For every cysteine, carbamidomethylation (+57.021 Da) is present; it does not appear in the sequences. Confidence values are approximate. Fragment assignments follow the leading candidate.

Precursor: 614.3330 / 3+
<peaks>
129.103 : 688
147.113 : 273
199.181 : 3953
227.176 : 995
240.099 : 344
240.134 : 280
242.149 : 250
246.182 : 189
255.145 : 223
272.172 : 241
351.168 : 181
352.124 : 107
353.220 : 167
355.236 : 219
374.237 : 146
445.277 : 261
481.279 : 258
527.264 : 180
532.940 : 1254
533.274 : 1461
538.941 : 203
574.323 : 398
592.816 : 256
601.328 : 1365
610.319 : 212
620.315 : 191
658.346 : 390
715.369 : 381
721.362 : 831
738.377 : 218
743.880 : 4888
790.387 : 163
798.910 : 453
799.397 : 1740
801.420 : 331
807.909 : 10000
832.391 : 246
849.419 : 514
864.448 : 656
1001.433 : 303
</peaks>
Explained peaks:
  199.181 a2
  227.176 b2
  242.149 internal IQ
  255.145 y2-NH3
  272.172 y2
  355.236 b3
  538.941 y14+++
  592.816 y10-NH3++
  601.328 y10++
  620.315 y5
  658.346 y11++
  715.369 y12++
  721.362 y6
  743.880 y13++
  798.910 y14-H2O++
  799.397 y14-NH3++
  807.909 y14++
  832.391 y7-NH3
  849.419 y7
  864.448 y15++
Leading candidate: LIQGNNPRVQTSNFPR (confidence 99%)
Modified residues: none
Molecular formula: C79H129N27O24
Monoisotopic mass: 1839.9704 Da
Mass error: +3.7 ppm
Explained intensity: 79%
Species: Homo sapiens

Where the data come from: Taxonomy: Homo sapiens. Proteins were subjected to digestion with trypsin. The method of fragmentation was HCD.